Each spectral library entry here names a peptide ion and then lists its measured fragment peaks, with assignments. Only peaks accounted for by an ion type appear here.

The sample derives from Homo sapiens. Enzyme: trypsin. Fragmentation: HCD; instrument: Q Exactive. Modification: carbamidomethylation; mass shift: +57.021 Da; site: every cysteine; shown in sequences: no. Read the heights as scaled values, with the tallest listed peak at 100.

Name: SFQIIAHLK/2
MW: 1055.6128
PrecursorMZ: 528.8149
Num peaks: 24
84.0450 21 imm. Q-NH3
84.0814 21 imm. K-NH3
86.0970 100 imm. L/I
101.0713 32 imm. Q
110.0716 22 imm. H
120.0808 38 imm. F
129.1022 26 y1-H2O
130.0864 8 y1-NH3
147.1127 12 y1
199.1801 13 internal-II-CO
207.1125 60 a2
227.1752 9 internal-II
235.1069 11 b2
242.1498 6 internal-QI
251.1494 7 internal-HL
260.1965 8 y2
322.1867 12 internal-IAH
363.1654 6 b3
397.2542 9 y3
435.2711 8 internal-IIAH
468.2918 10 y4
581.3755 10 y5
694.4601 9 y6
805.4941 6 y7-NH3
Confidence: confident, 99%

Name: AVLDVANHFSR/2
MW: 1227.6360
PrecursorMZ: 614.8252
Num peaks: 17
86.0971 100 imm. L/I
110.0718 26 imm. H
120.0810 21 imm. F
143.1179 26 a2
158.0921 6 y1-NH3
171.1128 18 b2
175.1190 28 y1
185.1647 10 internal-VL-CO
201.1237 8 internal-LD-CO
213.1603 7 internal-VL
229.1174 8 internal-LD
286.1398 6 internal-DVA
399.2224 6 b4
731.3537 11 y6
830.4322 7 y7
945.4540 12 y8
1058.5396 8 y9
Confidence: confident, 99%

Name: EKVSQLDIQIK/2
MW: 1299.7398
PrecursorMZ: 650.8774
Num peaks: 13
101.0711 18 imm. Q
102.0552 29 a1
129.1020 100 y1-H2O
130.0860 13 y1-NH3
147.1124 21 y1
240.1337 39 b2-H2O
258.1438 23 b2
260.1960 9 y2
339.2022 9 b3-H2O
357.2126 14 b3
501.3394 10 y4
944.5413 17 y8
1043.6047 11 y9
Confidence: confident, 99%